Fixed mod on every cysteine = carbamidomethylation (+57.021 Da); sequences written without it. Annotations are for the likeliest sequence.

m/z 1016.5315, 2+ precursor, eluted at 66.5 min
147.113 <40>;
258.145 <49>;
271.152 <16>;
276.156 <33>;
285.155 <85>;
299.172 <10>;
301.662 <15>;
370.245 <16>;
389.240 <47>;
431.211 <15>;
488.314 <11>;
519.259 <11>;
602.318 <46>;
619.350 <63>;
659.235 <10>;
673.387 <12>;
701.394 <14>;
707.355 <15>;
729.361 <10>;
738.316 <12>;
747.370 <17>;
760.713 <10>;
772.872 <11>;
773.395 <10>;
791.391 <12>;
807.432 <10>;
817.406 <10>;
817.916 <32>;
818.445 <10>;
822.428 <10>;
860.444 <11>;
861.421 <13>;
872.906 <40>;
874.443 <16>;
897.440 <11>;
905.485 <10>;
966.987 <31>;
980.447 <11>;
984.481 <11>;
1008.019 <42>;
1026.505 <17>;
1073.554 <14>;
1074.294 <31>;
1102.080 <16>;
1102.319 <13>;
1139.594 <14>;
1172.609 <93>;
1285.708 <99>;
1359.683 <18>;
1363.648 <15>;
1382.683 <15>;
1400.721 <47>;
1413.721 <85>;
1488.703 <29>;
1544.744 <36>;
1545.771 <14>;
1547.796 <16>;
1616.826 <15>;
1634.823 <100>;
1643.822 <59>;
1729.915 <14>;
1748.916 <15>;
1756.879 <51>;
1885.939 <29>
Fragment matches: 147.11 is y1; 276.16 is y2; 389.24 is y3; 488.31 is y4; 619.35 is y5; 791.39 is y7; 1172.61 is y10; 1285.71 is y11; 1400.72 is y12; 1547.80 is y13; 1634.82 is y14; 817.92 is y14++; 874.44 is y15++; 966.99 is y17++; 285.16 is b3; 747.37 is b7; 860.44 is b8; 1413.72 is b13; 707.36 is b13++; 1544.74 is b14; 772.87 is b14++; 1643.82 is b15; 822.43 is b15++; 1756.88 is b16; 1885.94 is b17; 258.15 is y2-H2O; 602.32 is y5-NH3; 773.40 is y7-H2O; 1382.68 is y12-H2O; 1616.83 is y14-H2O; 1729.92 is y15-H2O; 729.36 is b7-H2O; 1008.02 is precursor-NH3++; 299.17 is int(GQI)
Putative peptide: VGQISFDLPRQGDMVLEK
Posterior probability: 99%
Mods: none
Formula: C89H146N24O28S
Precursor error: +1.2 ppm
Share of listed intensity explained: 74%
From protein: Mitochondrial inner membrane m-AAA protease component AFG3L2 (AFG3L2, Q9Y4W6)
Order not shown by the fragments: G2-Q3, P9-Q11, G12-D13

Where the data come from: The sample under study is from Homo sapiens. Digestion was done with trypsin. Spectra were acquired by HCD fragmentation.